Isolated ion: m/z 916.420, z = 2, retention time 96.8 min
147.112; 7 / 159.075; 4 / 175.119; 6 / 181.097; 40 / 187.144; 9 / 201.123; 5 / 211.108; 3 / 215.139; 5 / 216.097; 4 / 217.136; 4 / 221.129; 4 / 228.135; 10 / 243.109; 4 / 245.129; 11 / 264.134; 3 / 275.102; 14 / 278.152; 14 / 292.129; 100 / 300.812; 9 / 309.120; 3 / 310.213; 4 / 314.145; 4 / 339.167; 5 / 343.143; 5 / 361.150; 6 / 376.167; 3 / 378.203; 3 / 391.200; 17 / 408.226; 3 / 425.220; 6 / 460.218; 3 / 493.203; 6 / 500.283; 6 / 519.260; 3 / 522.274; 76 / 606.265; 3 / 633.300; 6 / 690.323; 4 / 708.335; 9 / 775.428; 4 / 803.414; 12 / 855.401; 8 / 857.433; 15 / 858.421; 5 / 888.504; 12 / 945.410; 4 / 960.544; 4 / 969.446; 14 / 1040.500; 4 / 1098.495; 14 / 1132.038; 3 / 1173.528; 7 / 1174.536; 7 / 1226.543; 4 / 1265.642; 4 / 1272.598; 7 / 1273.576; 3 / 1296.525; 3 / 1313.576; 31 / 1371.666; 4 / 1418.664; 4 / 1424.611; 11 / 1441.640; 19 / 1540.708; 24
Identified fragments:
mz,ion
147.11,y(1)
278.15,y(2)
425.22,y(3)
522.27,y(4)
708.34,y(5)
855.40,y(6)
969.45,y(7)
1098.50,y(8)
1226.54,y(9)
1313.58,y(10)
1441.64,y(11)
1540.71,y(12)
292.13,b(2)
391.20,b(3)
519.26,b(4)
690.32,y(5)-H2O
1424.61,y(11)-NH3
275.10,b(2)-NH3
264.13,a(2)
216.10,internal QS
228.14,internal QV
245.13,internal PF
376.17,internal PFM
ID: YQVQSQENFE(cam)PFMK - probable, 90%
Molecular formula: C82H118N20O26S | Cleavages seen: 12 of 13 | From protein: Fatty acid-binding protein, liver (Fabp1, P02692) | Residues: 7-20 | Protein's organism: Rattus norvegicus

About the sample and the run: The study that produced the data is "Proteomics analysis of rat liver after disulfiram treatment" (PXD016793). The sample originates from Rattus norvegicus. Experimental condition: strain: Sprague-Dawley; material: liver; treatment: none (standard diet alone); dose: 0 mg/kg body weight; medium: standard diet; time: 12 weeks. Digest: trypsin. Acquisition details: instrument Q Exactive, fragmentation HCD.